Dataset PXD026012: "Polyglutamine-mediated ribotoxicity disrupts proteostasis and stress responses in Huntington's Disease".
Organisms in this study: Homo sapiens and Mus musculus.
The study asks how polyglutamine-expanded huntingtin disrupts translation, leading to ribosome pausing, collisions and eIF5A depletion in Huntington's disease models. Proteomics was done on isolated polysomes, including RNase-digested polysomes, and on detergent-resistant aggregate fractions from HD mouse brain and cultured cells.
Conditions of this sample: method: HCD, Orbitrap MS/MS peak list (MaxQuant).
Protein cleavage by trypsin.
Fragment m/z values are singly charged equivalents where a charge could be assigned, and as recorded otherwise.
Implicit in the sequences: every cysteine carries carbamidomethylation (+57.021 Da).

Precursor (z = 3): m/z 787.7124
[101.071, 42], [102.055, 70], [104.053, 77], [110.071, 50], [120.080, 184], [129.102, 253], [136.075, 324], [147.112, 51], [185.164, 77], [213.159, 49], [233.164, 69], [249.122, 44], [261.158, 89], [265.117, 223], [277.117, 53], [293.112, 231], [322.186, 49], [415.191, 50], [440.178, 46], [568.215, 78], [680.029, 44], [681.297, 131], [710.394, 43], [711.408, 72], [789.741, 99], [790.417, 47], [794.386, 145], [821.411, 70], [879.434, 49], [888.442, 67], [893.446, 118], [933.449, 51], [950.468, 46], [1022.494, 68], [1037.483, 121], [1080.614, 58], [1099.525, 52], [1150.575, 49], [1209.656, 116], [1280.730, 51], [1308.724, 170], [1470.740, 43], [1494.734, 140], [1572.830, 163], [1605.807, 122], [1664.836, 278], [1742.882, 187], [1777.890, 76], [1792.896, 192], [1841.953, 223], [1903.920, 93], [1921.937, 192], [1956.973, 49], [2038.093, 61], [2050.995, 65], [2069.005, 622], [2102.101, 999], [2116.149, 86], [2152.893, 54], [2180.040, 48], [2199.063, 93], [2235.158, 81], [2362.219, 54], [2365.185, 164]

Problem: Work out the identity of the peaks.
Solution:
322.19	y2
821.41	y6
1037.48	y8
1150.58	y9
1494.73	y12
1664.84	y14
1792.90	y15
1921.94	y16
2069.01	y17
1099.53	y18++
293.11	b2
440.18	b3
888.44	y15-NH3++
1903.92	y16-H2O
2051.00	y17-H2O
2180.04	y18-H2O
265.12	a2
101.07	Imm-Q
102.06	Imm-E
120.08	Imm-F
136.08	Imm-Y

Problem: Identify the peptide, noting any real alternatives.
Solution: YEFEQGLSEKLSEQELEFR [0.99]

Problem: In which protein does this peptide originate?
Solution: MICOS complex subunit Mic60 (Immt, Q8CAQ8, Mus musculus), residues 506 to 524.

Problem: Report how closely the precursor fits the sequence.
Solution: We calculate m/z 787.7130, so the error is -0.8 ppm.